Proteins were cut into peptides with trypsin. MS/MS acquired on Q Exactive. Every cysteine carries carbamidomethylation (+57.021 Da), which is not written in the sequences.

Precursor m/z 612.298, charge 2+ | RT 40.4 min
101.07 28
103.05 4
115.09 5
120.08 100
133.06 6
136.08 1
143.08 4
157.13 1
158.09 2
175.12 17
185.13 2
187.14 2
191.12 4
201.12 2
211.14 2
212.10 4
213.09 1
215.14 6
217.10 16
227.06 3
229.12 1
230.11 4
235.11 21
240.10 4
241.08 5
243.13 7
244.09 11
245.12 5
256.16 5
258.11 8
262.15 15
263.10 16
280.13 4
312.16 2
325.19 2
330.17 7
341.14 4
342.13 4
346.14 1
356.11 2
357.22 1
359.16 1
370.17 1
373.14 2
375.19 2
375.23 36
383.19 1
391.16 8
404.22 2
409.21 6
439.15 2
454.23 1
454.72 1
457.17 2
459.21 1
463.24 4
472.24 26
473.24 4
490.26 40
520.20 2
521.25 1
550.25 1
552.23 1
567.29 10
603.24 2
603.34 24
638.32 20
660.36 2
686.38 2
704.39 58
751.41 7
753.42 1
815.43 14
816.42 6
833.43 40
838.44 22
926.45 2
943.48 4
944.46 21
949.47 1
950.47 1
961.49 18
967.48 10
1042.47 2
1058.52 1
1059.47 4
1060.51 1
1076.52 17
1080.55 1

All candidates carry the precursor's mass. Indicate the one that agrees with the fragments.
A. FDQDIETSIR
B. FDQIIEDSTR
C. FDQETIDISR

Option C: FDQETIDISR. Matched ions (b and y): 7 for A, 6 for B and 12 for C.

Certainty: 99%
Peak annotations: imm(Q) (101.07) | imm(F) (120.08) | y1-NH3 (158.09) | y1 (175.12) | int(TI-CO) (187.14) | int(IS) (201.12) | int(TI) (215.14) | int(ID) (229.12) | int(QE-CO) (230.11) | a2 (235.11) | int(QE-H2O) (240.10) | int(DQ) (244.09) | y2-NH3 (245.12) | int(QE) (258.11) | y2 (262.15) | b2 (263.10) | int(TID-H2O) (312.16) | int(TID) (330.17) | int(QET-H2O) (341.14) | y3-H2O (357.22) | int(QET) (359.16) | y3 (375.23) | b3 (391.16) | int(ETID) (459.21) | y4 (490.26) | b4 (520.20) | b5-H2O (603.24) | y5 (603.34) | y6-H2O (686.38) | y6 (704.39) | y7-H2O (815.43) | y7 (833.43) | y8-H2O (943.48) | y8-NH3 (944.46) | y8 (961.49) | y9-H2O (1058.52) | y9 (1076.52)